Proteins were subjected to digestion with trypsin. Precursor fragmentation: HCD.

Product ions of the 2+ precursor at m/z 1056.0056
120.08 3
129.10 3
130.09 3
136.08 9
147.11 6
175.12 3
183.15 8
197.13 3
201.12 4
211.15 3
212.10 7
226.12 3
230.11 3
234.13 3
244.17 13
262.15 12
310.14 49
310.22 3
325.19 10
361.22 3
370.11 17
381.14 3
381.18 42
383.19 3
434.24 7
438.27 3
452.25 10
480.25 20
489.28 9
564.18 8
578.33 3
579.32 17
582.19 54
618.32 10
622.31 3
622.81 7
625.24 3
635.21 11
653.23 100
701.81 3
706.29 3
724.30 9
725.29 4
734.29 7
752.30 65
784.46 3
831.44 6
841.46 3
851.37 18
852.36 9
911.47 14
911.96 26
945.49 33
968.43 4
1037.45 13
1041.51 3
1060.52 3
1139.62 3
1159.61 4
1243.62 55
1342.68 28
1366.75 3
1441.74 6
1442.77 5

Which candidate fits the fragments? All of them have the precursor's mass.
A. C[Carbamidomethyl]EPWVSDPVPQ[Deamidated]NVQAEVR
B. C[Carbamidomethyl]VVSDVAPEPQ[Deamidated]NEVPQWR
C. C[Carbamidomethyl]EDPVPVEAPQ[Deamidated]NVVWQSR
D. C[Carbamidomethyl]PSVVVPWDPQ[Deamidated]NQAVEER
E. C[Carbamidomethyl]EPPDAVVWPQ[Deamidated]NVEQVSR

E fits best. b and y ions matched to peaks: 2 for A, 1 for B, 3 for C, 1 for D and 11 for E.

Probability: 95%
Annotated peaks: 175.12: y1, 262.15: y2, 361.22: y3, 489.28: y4, 618.32: y5, 622.31: y10(2+), 831.44: y7, 911.47: y16(2+), 911.96: y16(2+) isotope, 1243.62: y10, 1342.68: y11, 1441.74: y12